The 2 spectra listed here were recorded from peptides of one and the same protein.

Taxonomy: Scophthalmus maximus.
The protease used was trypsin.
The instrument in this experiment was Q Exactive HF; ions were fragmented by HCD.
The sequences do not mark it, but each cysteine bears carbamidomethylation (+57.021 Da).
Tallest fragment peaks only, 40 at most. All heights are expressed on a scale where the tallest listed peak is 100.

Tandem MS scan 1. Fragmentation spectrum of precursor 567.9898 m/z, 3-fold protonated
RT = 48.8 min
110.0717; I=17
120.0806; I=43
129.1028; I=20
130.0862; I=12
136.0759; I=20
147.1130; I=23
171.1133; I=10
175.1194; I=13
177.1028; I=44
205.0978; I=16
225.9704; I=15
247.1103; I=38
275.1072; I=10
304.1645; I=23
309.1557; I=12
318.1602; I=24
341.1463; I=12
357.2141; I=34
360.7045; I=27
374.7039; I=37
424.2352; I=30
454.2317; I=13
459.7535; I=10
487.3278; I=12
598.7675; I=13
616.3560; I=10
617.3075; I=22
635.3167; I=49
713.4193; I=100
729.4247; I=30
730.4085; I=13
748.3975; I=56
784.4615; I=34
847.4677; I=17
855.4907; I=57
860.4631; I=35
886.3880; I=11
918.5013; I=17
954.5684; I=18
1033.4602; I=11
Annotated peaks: y6 (713.4193); y8 (855.4907); b7 (748.3975); b6 (635.3167); b7++ (374.7039); y7 (784.4615); y6++ (357.2141); b8++ (424.2352); b6++ (318.1602); y1 (147.1130); b6-H2O (617.3075); y1-H2O (129.1028); y9 (954.5684); immonium H (110.0717); b8 (847.4677); b9 (918.5013); PENL internal (454.2317); y1-NH3 (130.0862); b6-H2O++ (309.1557); y4 (487.3278); PEN internal (341.1463); y5 (616.3560); VA internal (171.1133); b9++ (459.7535)
Candidate peptides: {"PGEHTLIVAAPENLLK": "99%"}

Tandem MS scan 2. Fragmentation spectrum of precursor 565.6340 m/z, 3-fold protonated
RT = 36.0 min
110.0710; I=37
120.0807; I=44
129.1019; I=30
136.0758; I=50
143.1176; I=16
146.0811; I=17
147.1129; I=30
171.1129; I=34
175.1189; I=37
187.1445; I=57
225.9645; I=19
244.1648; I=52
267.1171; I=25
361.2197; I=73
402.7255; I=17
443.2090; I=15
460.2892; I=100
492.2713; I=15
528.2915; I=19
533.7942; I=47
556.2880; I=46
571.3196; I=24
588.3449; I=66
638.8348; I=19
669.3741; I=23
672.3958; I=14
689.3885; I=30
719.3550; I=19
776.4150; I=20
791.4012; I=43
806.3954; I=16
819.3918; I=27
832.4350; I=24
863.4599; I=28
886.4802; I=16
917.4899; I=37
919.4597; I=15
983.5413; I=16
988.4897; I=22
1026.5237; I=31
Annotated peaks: y4 (460.2892); y3 (361.2197); y5 (588.3449); immonium Y (136.0758); b5 (556.2880); immonium F (120.0807); y14++ (791.4012); immonium H (110.0710); y1 (175.1189); b2 (171.1129); y9 (1026.5237); y6 (689.3885); y8 (863.4599); b7 (832.4350); y5-NH3 (571.3196); b6 (669.3741); b9-H2O (988.4897); y7 (776.4150); a5 (528.2915); y11++ (638.8348); a2 (143.1176); b8 (919.4597)
Candidate peptides: {"LGFTHLYSSTQVSVR": "99%"}

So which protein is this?
Dolichyl-diphosphooligosaccharide--protein glycosyltransferase 48 kDa subunit (ddost, A0A2U9BYS6).

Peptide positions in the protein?
PGEHTLIVAAPENLLK (177-192), LGFTHLYSSTQVSVR (407-421).

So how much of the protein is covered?
They cover 31 of 466 residues (7%).